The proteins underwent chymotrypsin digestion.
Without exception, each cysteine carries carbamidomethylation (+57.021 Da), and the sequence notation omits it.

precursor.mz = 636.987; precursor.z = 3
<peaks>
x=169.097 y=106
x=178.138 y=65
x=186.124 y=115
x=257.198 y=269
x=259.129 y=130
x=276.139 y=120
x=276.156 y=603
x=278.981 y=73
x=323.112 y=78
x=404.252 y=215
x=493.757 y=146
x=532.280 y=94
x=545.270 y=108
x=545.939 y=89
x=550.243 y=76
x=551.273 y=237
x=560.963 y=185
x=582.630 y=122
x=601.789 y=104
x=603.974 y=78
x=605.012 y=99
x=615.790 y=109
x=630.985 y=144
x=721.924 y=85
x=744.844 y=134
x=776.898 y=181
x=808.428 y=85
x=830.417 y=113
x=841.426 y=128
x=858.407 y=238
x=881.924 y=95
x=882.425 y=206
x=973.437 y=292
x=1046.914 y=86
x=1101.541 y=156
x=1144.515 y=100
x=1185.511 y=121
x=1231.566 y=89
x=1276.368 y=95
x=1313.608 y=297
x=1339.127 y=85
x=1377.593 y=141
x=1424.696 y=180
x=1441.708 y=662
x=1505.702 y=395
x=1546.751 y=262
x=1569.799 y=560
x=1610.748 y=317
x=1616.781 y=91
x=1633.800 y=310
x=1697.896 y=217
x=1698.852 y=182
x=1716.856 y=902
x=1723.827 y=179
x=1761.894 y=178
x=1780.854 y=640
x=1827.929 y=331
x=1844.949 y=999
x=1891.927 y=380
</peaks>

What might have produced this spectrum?
KGITGRNSGDDEM[+15.9949]KKKE, very strong, 99%

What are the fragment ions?
b2-NH3 169.097; b2 186.124; y2-NH3 259.129; y2 276.156; y3 404.252; b10²⁺ 493.757; b11²⁺ 551.273; b12²⁺ 615.790; prec-H2O³⁺ 630.985; b14-NH3²⁺ 744.844; y6 808.428; y16-H2O²⁺ 881.924; y16-NH3²⁺ 882.425; b11 1101.541; b13-CH4SO 1313.608; b13 1377.593; b14-CH4SO 1441.708; b14 1505.702; y14-CH4SO 1546.751; b15-CH4SO 1569.799; y14 1610.748; b15-NH3 1616.781; b15 1633.800; b16-CH4SO 1697.896; y16-CH4SO 1716.856; y15 1723.827; b16 1761.894; y16 1780.854

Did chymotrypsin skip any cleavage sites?
No missed cleavages.

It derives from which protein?
PSP proline-rich domain-containing protein (CELE_Y34D9A.7, Q9N457), residues 398 to 414.

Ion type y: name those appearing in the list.
y2, y3, y6, y14, y15 and y16.

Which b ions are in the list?
b2, b10, b11, b12, b13, b14, b15 and b16.